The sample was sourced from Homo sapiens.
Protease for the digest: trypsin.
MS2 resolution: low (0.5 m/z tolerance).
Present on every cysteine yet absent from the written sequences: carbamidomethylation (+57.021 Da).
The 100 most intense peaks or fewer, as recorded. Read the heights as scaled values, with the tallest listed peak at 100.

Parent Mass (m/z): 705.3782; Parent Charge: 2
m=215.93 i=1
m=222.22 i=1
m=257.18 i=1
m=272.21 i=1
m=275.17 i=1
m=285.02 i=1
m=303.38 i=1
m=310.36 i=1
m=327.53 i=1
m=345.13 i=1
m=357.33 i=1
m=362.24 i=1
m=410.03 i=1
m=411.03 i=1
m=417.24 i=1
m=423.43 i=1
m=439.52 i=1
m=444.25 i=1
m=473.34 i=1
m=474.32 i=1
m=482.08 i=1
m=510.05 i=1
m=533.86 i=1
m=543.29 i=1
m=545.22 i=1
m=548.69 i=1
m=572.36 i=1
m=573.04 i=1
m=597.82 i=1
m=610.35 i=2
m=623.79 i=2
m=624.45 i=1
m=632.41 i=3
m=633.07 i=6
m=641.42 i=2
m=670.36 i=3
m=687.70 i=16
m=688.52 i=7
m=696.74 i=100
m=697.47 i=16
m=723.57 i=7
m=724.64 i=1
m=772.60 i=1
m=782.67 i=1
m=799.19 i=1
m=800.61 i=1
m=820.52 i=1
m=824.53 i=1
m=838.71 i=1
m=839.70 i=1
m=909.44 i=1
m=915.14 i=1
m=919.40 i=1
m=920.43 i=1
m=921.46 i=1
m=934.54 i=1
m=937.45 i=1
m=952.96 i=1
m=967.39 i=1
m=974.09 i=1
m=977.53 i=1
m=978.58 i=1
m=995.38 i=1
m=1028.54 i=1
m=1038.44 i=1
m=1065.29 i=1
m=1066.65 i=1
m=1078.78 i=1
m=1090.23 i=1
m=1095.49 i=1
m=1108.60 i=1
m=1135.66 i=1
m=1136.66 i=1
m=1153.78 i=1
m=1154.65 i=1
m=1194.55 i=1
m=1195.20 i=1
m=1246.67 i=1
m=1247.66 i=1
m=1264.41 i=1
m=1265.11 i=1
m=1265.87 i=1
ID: QSVE[Methyl]NDIHGLRK
How sure: very low
Alternative assignments: QSVEND[Methyl]IHGLRK, very low
These differ only in where the modification sits.
Observed mass: 1408.742 Da
Interpreted peaks under the best match: y6+ 723.57 | b6+ 687.70 | b6-NH3+ 670.36 | parent-H2O++ 696.74 | b6+ iso1 688.52 | y6+ iso1 724.64